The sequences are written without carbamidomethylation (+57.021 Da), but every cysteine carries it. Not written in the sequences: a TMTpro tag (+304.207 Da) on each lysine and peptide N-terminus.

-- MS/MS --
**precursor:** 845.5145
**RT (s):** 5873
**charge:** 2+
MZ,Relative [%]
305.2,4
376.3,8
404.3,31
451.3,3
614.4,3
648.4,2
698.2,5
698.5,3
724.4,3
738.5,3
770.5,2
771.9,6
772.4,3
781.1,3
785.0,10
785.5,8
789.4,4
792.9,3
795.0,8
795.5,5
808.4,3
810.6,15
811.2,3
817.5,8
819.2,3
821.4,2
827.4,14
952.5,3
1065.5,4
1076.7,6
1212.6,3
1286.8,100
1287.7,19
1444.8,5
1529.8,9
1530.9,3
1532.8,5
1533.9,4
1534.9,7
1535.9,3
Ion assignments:
| m/z | ion |
|---|---|
| 821.4 | y7 |
| 1076.7 | y10 |
| 1286.8 | y12 |
| 404.3 | b1 |
| 614.4 | b3 |
| 770.5 | b5 |
| 1444.8 | b11 |
| 376.3 | a1 |
| 1287.7 | y12 iso1 |
Suggested sequence: VPLGVVGIIYEAR
Estimated confidence: 55%
Not ruled out: anything else, 45%
Neutral mass: 1689.014 Da

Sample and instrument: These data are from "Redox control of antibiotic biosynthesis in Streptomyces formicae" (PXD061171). Sample species: Streptomyces formicae. Conditions of this sample: material: whole-cell biomass; medium: SFM agar; time: 5 days growth. Protease used: trypsin. These are CID spectra acquired on Orbitrap Eclipse. Fragments were measured at unit resolution, so match them within 0.5 m/z.